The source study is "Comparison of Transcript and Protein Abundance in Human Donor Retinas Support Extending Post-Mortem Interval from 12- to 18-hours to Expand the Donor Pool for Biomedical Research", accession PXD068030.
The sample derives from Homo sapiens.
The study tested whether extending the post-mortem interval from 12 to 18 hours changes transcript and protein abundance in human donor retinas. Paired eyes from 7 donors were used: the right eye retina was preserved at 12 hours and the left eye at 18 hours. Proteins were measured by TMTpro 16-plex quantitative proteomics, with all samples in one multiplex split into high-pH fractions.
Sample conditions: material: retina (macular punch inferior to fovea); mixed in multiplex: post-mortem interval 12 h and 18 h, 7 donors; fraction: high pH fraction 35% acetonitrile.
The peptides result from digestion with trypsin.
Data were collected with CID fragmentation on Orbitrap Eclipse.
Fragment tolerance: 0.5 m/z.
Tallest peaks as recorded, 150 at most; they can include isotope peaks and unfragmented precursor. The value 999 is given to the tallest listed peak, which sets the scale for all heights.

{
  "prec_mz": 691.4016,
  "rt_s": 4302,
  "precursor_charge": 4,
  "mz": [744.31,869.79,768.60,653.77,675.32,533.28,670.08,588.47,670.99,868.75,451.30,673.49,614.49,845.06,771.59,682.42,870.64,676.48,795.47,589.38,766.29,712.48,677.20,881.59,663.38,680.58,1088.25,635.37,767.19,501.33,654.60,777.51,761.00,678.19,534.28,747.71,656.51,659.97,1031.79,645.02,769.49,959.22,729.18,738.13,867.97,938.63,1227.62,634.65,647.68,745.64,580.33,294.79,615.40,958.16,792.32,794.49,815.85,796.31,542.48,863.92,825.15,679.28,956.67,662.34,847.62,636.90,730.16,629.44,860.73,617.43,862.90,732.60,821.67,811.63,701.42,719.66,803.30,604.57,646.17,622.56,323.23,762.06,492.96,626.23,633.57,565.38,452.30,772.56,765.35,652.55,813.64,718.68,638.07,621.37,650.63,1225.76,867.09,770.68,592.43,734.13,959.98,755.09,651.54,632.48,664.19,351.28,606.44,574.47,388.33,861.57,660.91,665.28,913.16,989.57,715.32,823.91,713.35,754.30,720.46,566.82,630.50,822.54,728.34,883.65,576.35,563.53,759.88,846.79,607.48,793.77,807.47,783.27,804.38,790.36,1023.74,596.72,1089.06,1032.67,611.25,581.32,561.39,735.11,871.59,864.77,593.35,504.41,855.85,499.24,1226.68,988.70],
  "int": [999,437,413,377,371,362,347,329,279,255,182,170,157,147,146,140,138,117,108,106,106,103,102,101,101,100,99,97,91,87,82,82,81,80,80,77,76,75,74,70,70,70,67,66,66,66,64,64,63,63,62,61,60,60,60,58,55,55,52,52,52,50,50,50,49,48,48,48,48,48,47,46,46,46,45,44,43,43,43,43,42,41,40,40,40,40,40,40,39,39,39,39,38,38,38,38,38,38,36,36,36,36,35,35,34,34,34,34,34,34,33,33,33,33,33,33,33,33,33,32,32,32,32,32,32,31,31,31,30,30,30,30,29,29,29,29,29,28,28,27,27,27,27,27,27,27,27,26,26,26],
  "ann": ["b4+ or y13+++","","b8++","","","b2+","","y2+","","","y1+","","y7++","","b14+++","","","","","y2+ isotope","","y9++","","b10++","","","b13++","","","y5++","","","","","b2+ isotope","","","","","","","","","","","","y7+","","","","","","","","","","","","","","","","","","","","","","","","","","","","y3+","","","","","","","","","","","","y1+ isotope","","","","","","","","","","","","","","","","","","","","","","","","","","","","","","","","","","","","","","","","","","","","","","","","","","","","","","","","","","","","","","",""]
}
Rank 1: (tmtpro)-LDPNK(tmtpro)YPVPENWLHK(tmtpro) [very high]
Modifications: a TMTpro tag on the N-terminus, a TMTpro tag on K5 and a TMTpro tag on K15
Chemical formula: C111[13C]21H203N25[15N]6O32
Precursor error: +1.3 ppm
Share of listed intensity explained: 28%
Cleavages seen: 7 of 14
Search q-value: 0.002
From protein: Flap endonuclease 1 (FEN1, P39748)
Residues: 263-277
Species: Homo sapiens
Order taken from the database: L1-D2, P3-Y6, P7-V8, P9-E10, N11-W12